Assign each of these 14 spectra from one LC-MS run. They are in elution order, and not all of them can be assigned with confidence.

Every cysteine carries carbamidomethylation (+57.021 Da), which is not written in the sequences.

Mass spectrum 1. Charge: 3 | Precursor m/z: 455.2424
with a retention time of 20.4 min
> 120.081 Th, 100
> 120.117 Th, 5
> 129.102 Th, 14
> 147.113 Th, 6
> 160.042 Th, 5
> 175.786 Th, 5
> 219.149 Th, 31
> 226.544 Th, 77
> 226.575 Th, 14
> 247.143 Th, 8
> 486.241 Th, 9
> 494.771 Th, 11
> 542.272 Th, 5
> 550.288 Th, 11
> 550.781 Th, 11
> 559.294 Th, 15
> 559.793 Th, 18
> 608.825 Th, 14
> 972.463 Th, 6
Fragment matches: 120.081 = immonium F, 219.149 = a2, 559.793 = y8 2+ iso1, 559.294 = y8 2+, 608.825 = y9 2+, 129.102 = y1-H2O, 550.288 = y8-H2O 2+, 494.771 = y7 2+, 550.781 = y8-NH3 2+, 247.143 = b2, 147.113 = y1
Peptide: FVEWDRKQQK (prob. 90%)

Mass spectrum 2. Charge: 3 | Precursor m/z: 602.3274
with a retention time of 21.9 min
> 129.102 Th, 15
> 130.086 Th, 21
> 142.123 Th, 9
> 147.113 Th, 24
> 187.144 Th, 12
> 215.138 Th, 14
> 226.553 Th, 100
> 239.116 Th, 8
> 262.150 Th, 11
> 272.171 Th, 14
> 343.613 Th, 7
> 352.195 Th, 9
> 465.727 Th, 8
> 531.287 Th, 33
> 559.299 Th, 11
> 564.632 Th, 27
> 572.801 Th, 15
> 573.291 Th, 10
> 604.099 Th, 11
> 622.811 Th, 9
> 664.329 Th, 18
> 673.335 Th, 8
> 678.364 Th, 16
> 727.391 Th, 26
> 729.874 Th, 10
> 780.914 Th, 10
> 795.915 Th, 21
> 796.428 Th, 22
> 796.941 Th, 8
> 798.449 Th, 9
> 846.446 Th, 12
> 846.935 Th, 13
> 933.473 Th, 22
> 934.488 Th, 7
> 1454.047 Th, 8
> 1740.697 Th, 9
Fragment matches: 564.632 = y15 3+, 727.391 = y13 2+, 147.113 = y1, 130.086 = y1-NH3, 795.915 = y14 2+, 664.329 = b12-NH3 2+, 572.801 = b10 2+, 129.102 = y1-H2O, 215.138 = b2, 187.144 = a2, 846.446 = y15 2+, 729.874 = b13 2+, 798.449 = y7, 352.195 = b3
Peptide: ITHVLRGDDHLSNTVK (prob. 90%)

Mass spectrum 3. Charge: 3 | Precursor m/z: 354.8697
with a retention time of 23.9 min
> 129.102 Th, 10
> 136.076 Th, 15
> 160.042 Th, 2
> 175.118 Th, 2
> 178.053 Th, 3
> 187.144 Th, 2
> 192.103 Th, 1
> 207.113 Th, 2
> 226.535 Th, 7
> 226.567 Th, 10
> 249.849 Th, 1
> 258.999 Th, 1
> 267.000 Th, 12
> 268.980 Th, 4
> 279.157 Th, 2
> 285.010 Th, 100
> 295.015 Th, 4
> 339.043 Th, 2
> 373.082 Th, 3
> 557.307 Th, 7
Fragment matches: 136.076 = immonium Y, 557.307 = y5, 175.118 = y1, 279.157 = y5 2+
Peptide: YTLKPVADR (prob. 90%)

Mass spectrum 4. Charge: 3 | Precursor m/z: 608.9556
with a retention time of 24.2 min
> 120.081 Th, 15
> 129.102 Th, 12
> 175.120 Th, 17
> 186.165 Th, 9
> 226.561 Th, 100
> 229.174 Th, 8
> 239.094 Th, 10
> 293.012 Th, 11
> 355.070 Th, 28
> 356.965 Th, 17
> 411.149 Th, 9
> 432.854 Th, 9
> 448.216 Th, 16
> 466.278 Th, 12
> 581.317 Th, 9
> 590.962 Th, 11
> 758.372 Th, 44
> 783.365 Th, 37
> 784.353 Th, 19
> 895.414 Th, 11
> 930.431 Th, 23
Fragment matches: 758.372 = b6, 783.365 = y6, 930.431 = y7, 784.353 = y12 2+, 175.120 = y1, 448.216 = b7 2+, 120.081 = immonium F, 466.278 = y3, 895.414 = b7
Peptide: TREEIEHFSDDYKR (prob. 90%)

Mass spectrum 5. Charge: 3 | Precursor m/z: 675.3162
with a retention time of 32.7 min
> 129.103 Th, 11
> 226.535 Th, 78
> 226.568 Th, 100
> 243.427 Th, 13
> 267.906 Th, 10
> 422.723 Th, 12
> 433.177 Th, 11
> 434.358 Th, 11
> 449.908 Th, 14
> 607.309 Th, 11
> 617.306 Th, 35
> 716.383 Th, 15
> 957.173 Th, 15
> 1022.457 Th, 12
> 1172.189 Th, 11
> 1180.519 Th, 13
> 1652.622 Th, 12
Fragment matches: 617.306 = b5, 716.383 = b6, 1180.519 = y11, 422.723 = b7 2+, 1022.457 = y9
Peptide: M[Oxidation]RELAVQASSDTNTDVDR (prob. 60%)

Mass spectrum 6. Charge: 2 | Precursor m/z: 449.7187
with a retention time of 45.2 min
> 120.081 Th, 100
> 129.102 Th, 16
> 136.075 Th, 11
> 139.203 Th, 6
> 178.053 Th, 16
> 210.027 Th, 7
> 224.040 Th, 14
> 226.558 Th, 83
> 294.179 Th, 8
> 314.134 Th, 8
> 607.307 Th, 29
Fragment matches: 120.081 = immonium F, 607.307 = y5, 129.102 = y1-H2O, 294.179 = y2, 314.134 = PDT internal
Peptide: GSFPDTFK (prob. 90%)

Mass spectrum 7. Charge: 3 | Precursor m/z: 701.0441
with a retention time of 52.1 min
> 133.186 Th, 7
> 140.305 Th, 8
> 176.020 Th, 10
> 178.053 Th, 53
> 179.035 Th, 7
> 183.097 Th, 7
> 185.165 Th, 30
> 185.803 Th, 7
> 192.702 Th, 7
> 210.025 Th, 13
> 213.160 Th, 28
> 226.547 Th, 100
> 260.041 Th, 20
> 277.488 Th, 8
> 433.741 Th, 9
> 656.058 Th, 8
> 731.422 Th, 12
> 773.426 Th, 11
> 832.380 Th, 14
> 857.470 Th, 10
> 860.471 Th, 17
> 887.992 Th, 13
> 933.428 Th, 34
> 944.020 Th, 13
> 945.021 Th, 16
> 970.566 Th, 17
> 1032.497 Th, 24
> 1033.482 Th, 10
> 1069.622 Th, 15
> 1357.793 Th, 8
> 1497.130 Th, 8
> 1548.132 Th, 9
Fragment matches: 933.428 = y8, 1032.497 = y9, 970.566 = b10, 1069.622 = b11, 832.380 = y7, 857.470 = b9
Peptide: KVITTAEGGLVVTNDDEIAR (prob. 90%)

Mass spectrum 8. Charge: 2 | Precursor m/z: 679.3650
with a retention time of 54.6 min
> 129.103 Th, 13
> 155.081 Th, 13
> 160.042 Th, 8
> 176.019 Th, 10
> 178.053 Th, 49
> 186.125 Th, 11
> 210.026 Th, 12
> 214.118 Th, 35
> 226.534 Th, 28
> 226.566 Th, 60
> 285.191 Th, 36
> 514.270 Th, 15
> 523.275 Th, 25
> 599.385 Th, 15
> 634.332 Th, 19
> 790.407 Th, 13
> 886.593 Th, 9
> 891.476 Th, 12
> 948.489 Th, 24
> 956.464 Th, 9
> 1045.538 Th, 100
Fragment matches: 1045.538 = y10, 214.118 = b3, 523.275 = y10 2+, 948.489 = y9, 634.332 = y5, 514.270 = y10-H2O 2+, 155.081 = PG internal, 129.103 = a2, 790.407 = y7, 891.476 = y8, 186.125 = a3
Peptide: VGGVPGTGVFTNPR (prob. 90%)

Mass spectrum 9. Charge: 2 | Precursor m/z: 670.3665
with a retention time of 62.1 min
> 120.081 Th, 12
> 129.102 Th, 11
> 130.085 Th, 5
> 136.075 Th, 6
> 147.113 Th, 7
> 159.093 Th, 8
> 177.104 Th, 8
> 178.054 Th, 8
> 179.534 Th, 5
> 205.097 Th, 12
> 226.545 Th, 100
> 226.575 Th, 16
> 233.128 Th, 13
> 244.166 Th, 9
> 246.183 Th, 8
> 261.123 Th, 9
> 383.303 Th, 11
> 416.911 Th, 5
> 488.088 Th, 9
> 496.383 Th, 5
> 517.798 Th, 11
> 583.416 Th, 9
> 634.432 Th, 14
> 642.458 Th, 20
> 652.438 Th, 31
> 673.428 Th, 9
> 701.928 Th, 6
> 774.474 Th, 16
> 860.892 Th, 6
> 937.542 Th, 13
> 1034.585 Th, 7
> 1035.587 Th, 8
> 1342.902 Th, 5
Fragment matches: 774.474 = y8, 937.542 = y9, 120.081 = immonium F, 205.097 = b2, 129.102 = y1-H2O, 517.798 = y10 2+, 673.428 = y7, 177.104 = a2, 246.183 = y2, 1035.587 = y10 iso1, 147.113 = y1, 1034.585 = y10, 136.075 = immonium Y, 130.085 = y1-NH3
Peptide: FGTPYTGASLVVK (prob. 99%)

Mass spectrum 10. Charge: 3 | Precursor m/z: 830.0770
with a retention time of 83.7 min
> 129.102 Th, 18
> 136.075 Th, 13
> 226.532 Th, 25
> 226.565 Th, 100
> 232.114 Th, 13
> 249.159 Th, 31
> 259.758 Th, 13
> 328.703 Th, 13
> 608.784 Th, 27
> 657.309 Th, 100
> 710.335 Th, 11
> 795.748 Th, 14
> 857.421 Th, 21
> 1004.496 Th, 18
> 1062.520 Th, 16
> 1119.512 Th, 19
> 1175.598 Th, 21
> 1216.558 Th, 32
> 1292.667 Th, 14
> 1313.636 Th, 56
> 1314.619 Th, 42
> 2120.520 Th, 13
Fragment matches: 657.309 = y11 2+, 1313.636 = y11, 1216.558 = y10, 249.159 = a2, 608.784 = y10 2+, 1175.598 = b12, 857.421 = y7, 1119.512 = y9, 1004.496 = y8, 1062.520 = b11, 136.075 = immonium Y, 710.335 = y6
Peptide: YIGSGKLDGNGIPPDFFSDVYAR (prob. 90%)

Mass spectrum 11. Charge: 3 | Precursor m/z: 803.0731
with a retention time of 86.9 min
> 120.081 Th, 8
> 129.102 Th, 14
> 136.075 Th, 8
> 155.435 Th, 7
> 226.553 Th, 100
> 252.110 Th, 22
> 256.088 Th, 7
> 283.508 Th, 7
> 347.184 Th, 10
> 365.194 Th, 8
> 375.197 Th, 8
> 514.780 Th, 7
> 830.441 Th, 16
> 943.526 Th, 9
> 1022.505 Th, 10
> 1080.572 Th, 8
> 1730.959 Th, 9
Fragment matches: 252.110 = b2, 830.441 = y8, 129.102 = y1-H2O, 347.184 = b3-H2O, 943.526 = y9, 120.081 = immonium F, 375.197 = y4, 1080.572 = y10, 365.194 = b3
Peptide: HNLPFVDIFDEHIVINENGGK (prob. 90%)

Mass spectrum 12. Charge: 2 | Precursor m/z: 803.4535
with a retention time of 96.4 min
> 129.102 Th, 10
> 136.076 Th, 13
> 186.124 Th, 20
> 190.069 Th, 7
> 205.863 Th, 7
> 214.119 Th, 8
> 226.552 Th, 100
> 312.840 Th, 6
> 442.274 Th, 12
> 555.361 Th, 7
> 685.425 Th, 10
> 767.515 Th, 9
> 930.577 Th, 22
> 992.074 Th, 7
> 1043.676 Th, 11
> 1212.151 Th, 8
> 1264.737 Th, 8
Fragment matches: 930.577 = y8, 186.124 = a2, 136.076 = immonium Y, 442.274 = y4, 767.515 = y7, 214.119 = b2, 555.361 = y5
Peptide: NVEGYIYIVLPVRA (prob. 90%)

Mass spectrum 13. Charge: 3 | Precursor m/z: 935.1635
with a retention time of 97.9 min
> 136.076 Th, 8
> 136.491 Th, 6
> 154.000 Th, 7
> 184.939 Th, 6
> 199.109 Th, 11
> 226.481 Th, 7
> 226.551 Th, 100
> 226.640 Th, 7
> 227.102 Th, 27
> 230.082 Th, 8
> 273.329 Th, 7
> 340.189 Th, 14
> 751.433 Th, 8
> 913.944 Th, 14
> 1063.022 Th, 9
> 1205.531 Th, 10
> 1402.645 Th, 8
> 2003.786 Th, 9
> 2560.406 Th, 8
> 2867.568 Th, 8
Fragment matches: 913.944 = y17 2+, 1063.022 = y20 2+, 1402.645 = y13
Peptide: IIPEILALNPDVLVVTGDHSTPCAMK (prob. 60%)

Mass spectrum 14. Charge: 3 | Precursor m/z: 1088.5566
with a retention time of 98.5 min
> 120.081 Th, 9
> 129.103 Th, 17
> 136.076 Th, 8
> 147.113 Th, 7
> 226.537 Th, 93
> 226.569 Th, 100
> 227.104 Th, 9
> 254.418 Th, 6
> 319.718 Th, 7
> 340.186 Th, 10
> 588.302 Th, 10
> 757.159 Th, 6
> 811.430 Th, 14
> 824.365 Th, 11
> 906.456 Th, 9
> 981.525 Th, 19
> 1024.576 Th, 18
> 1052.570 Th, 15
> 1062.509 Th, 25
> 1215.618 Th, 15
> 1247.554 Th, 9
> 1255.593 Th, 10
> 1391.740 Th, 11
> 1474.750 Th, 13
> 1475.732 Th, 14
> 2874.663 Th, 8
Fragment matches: 1062.509 = b9, 981.525 = y9, 129.103 = y1-H2O, 1052.570 = y10, 1215.618 = y11, 811.430 = y7, 1474.750 = y14, 588.302 = b10 2+, 136.076 = immonium Y, 147.113 = y1
Peptide: GIIKYNDEEIVSSDIIGTTYAGIYDATLTK (prob. 90%)

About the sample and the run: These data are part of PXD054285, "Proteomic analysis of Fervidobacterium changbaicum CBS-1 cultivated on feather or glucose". The origin of the sample is Fervidobacterium changbaicum. Comparative shotgun proteomics of the thermophilic bacterium Fervidobacterium changbaicum CBS-1 grown anaerobically on chicken feather or glucose as sole carbon source. Cellular proteome and exoproteome were analysed to find enzymes involved in feather keratin degradation. Sample conditions: strain: CBS-1; genome: CP026721. The protease here was trypsin. Acquisition instrument: Orbitrap Exploris 480.